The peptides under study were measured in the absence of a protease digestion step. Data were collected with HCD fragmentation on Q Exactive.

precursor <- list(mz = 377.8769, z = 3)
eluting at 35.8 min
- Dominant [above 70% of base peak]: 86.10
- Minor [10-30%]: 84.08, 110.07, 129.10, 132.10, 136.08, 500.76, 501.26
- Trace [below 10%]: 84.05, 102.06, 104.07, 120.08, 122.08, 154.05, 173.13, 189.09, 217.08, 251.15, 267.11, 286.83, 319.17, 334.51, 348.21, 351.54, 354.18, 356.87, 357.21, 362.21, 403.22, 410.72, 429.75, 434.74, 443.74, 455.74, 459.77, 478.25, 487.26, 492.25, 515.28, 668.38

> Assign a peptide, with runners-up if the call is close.
HEKKSIYNL
Reliability: 0.95

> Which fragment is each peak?
84.05 immonium E-H2O; 84.08 immonium K-NH3; 86.10 immonium L/I; 102.06 immonium E; 110.07 immonium H; 132.10 y1; 136.08 immonium Y; 267.11 b2; 362.21 b6++; 434.74 b7-H2O++; 443.74 b7++; 492.25 b8-NH3++; 500.76 b8++

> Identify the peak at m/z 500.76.
m/z 500.76 is identified as b8++, representing the first 8 residues (HEKKSIYN), charge 2+.